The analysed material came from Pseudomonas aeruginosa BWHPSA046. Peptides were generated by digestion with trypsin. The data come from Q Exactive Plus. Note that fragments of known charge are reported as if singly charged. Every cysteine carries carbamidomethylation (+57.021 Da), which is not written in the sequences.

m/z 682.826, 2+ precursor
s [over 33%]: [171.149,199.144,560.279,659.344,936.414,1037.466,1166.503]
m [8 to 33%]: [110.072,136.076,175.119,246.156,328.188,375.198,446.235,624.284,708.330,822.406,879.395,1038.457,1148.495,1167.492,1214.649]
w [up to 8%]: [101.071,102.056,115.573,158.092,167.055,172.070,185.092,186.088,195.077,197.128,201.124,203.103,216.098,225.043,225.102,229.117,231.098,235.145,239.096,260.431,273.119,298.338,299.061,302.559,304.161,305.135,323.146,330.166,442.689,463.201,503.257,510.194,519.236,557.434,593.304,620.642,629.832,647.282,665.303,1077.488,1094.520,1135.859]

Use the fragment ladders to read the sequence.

From precursor m/z 682.826 and charge 2+, the neutral mass comes to 1363.637 Da.

y ions: C-terminus first, starting mass water plus a proton (19.018):
y1 175.119: +156.101 = R
y2 304.161: +129.042 = E
y3 375.198: +71.037 = A
y4 446.235: +71.037 = A
y5 593.304: +147.069 = F
y6 708.330: +115.026 = tentatively D
y8 879.395: +171.065 = tentatively G + N, order unknown
y9 936.414: +57.019 = G
y10 1037.466: +101.052 = T
y11 1166.503: +129.037 = E
Delta mass, final y ion to intact peptide (MH+): 198.14 = tentatively V + V

For the b series, read from the N-terminus and start from a proton (1.007):
b2 199.144: +198.137 = tentatively V + V
b3 328.188: +129.044 = E

Partial sequence: [198.137 Da]ETG[171.065 Da][115.026 Da]FAAER.

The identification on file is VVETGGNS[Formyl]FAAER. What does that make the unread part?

Gap 198.137 -> VV (198.137)
Gap 171.065 -> GN (171.064)
Gap 115.026 -> S[Formyl] (115.027)
Its calculated mass is 1363.637 Da, and the precursor gives 1363.637.

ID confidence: probable, 90%
Fragment assignments:
  102.06 imm(E)
  158.09 y1-NH3
  171.15 a2
  172.07 internal GN
  175.12 y1
  199.14 b2
  201.12 internal VE-CO
  203.10 internal ET-CO
  216.10 internal TGG
  229.12 internal VE
  231.10 internal ET
  304.16 y2
  328.19 b3
  330.17 internal VET
  375.20 y3
  446.24 y4
  519.24 y10 2+
  593.30 y5
  624.28 y12-H2O 2+
  708.33 y6
  879.40 y8
  936.41 y9
  1037.47 y10
  1148.50 y11-H2O
  1166.50 y11